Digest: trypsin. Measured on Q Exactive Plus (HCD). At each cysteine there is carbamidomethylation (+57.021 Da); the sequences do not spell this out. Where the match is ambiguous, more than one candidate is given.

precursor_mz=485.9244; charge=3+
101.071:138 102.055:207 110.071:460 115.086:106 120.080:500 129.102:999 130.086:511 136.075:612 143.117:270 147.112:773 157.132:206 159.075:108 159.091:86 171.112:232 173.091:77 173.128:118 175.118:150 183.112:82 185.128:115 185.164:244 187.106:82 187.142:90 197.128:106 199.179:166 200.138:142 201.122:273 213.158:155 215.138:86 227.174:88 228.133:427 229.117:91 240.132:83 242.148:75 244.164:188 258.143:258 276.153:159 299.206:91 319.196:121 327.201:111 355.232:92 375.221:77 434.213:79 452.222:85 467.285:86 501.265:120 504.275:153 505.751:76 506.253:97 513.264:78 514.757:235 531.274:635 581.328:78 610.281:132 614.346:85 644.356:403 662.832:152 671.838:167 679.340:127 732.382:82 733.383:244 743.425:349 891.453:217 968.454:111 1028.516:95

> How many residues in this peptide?
It has 14 residues.

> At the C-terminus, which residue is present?
K (lysine).

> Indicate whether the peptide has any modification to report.
Negative.

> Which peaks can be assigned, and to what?
147.112	y_1
276.153	y_2
375.221	y_3
733.383	y_6
891.453	y_8
1028.516	y_9
514.757	y_9++
671.838	y_13++
171.112	b_2
129.102	y_1-H2O
130.086	y_1-NH3
258.143	y_2-H2O
505.751	y_9-H2O++
662.832	y_13-H2O++
143.117	a_2
244.164	a_3
102.055	immonium E
110.071	immonium H
120.080	immonium F
506.253	y_9-H2O++ M+1

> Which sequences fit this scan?
LGTGVHGTPFNVEK (high)

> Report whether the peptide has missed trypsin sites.
Zero.

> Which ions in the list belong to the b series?
b2.

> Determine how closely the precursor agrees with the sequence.
The m/z should be 485.9245 in theory, so the error is -0.3 ppm.

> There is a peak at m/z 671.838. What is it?
m/z 671.838 is due to y_13++, that is, the last 13 residues (GTGVHGTPFNVEK), charge 2+.